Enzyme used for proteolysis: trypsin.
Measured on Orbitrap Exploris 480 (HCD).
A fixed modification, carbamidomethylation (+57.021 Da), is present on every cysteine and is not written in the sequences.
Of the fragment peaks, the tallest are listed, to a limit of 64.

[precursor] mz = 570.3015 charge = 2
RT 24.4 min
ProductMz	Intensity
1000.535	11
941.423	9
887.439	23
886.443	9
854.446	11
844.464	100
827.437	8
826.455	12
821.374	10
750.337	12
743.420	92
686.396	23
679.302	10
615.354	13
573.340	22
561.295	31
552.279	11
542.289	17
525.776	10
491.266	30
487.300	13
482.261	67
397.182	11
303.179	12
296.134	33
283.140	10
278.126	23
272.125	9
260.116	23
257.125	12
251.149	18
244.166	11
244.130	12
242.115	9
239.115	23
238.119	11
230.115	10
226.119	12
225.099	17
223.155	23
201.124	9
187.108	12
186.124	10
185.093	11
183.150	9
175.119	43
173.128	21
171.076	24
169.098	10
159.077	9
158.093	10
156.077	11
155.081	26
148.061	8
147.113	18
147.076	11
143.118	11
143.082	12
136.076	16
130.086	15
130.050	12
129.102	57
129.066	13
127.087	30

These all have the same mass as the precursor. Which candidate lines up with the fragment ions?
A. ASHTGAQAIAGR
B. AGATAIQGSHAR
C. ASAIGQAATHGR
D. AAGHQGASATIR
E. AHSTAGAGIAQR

Final answer: A, ASHTGAQAIAGR. b and y ions with a match: 11 for A, 2 for B, 4 for C, 2 for D and 8 for E.

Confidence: 0.99
Peaks accounted for: internal GA at 129.066, y1-NH3 at 158.093, b2 at 159.077, y1 at 175.119, internal SH at 225.099, internal TGA at 230.115, internal HT at 239.115, internal GAQ at 257.125, b3-H2O at 278.126, b3 at 296.134, y3 at 303.179, b4 at 397.182, y10-H2O++ at 482.261, y5 at 487.300, y10++ at 491.266, y11-H2O++ at 525.776, p-H2O++ at 561.295, y6 at 615.354, y7 at 686.396, y8 at 743.420, y9-H2O at 826.455, y9-NH3 at 827.437, y9 at 844.464